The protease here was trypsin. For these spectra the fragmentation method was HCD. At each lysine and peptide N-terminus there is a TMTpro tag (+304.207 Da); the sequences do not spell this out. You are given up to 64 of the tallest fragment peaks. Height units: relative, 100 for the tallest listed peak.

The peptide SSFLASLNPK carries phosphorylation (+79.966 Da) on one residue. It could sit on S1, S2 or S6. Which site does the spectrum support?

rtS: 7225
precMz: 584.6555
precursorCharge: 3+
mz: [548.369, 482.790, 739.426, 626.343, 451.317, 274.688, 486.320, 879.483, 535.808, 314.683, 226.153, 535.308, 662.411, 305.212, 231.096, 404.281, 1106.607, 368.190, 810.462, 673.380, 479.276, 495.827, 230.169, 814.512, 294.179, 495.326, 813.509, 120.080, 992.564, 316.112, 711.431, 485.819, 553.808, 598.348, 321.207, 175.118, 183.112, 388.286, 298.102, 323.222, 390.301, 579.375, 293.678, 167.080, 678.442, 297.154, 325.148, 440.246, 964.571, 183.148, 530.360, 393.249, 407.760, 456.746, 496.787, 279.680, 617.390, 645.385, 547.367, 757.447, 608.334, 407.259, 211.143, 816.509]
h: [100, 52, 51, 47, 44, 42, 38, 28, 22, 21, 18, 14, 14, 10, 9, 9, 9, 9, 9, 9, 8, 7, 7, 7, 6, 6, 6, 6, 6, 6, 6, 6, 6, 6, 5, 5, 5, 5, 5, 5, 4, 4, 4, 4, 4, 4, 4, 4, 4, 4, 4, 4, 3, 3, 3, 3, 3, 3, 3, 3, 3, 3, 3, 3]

Evidence: b(3)+ at 626.343, b(4)+ at 739.426 and b(5)+ at 810.462. Fits S6. Does not fit S2. With the modification on S6 there is a fit to b(3)+ at 626.343, b(4)+ at 739.426 and b(5)+ at 810.462; with it on S1 there is not. It is on S6, making the peptide SSFLAS[Phospho]LNPK.

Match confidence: 99%
Explained peaks: 120.08 = Imm-F; 274.69 = y(2)++; 305.21 = whole tag; 451.32 = y(1)+; 479.28 = b(2)+; 530.36 = y(2)-H2O+; 548.37 = y(2)+; 598.35 = a(3)+; 608.33 = b(3)-H2O+; 626.34 = b(3)+; 645.39 = y(3)-NH3+; 662.41 = y(3)+; 711.43 = a(4)+; 739.43 = b(4)+; 810.46 = b(5)+; 879.48 = b(6)-H3PO4+; 992.56 = b(7)-H3PO4+; 1106.61 = b(8)-H3PO4+